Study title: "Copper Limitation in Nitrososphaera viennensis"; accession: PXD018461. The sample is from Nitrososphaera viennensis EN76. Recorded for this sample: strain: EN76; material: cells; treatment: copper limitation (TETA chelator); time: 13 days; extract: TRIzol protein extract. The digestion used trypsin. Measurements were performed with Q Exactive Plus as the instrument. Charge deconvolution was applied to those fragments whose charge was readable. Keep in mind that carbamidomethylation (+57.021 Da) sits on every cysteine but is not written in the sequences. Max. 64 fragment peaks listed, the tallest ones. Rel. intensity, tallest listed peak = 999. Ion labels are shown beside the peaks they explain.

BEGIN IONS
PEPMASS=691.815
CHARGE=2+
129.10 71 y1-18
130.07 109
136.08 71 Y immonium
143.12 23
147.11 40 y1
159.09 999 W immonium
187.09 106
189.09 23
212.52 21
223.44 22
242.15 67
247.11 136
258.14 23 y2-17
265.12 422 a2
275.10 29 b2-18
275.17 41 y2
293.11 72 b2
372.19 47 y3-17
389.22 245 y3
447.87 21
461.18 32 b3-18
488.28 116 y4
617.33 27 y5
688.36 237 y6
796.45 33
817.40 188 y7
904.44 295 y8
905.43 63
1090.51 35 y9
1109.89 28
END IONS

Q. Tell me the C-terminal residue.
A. K, that is, lysine.

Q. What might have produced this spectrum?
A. EYWSEAEVNQK (high)

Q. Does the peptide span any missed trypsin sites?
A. There are none.

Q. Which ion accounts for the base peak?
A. Assignment for m/z 159.09: W immonium, i.e. the immonium ion of tryptophan.

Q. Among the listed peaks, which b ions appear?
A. b2.

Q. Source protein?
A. Glutamate dehydrogenase (gdhA, A0A060HPJ2), residues 361 to 371.